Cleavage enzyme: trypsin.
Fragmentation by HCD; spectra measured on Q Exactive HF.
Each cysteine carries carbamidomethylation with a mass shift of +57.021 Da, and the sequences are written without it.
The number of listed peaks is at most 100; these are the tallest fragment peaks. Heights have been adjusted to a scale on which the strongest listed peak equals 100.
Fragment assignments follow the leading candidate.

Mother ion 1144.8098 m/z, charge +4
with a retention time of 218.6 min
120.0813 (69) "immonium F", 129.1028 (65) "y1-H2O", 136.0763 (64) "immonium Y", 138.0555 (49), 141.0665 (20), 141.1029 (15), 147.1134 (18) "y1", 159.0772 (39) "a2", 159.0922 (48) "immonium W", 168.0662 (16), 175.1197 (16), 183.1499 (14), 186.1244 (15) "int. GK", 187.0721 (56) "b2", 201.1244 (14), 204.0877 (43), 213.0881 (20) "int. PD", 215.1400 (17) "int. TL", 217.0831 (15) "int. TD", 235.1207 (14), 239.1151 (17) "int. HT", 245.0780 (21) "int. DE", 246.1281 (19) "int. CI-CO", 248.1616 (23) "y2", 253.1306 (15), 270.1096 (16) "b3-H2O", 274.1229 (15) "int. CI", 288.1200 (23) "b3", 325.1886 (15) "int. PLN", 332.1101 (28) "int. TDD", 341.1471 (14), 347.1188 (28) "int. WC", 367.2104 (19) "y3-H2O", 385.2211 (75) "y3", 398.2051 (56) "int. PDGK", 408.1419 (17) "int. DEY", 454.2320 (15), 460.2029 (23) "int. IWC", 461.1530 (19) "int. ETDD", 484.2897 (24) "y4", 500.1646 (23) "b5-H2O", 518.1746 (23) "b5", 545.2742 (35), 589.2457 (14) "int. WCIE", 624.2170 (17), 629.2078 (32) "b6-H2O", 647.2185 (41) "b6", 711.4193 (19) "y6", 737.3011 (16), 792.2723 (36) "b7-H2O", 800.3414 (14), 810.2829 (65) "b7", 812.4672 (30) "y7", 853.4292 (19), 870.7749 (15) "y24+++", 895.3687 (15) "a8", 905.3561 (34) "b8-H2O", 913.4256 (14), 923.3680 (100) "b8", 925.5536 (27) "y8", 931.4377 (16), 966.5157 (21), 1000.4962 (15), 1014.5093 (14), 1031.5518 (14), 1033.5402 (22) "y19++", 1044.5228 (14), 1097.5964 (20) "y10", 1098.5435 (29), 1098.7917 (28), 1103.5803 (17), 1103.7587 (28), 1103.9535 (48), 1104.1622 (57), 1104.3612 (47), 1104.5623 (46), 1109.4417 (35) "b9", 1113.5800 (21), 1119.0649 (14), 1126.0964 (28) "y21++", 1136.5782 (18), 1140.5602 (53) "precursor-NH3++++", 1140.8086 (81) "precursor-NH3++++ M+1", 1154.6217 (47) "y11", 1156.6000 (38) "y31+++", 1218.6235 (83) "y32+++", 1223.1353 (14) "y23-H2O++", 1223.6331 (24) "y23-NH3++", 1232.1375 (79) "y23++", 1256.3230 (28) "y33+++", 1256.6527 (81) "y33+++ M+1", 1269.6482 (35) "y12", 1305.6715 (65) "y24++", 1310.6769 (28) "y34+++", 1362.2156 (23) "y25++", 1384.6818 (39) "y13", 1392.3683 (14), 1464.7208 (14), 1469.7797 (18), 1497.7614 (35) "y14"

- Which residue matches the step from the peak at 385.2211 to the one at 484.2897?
  That is a gap of 99.0686, so it matches valine (V) (residue mass 99.0684).

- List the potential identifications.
  * GETDDEYIWCIEQTLIFPDGKPLNMILDDGGDLTNLVHTK (almost certain)

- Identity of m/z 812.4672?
  At m/z 812.4672: y7, corresponding to the last 7 residues (TNLVHTK), charge 1+.

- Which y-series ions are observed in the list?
  y1, y2, y3, y4, y6, y7, y8, y10, y11, y12, y13, y14, y19, y21, y23, y24, y25, y31, y32, y33 and y34.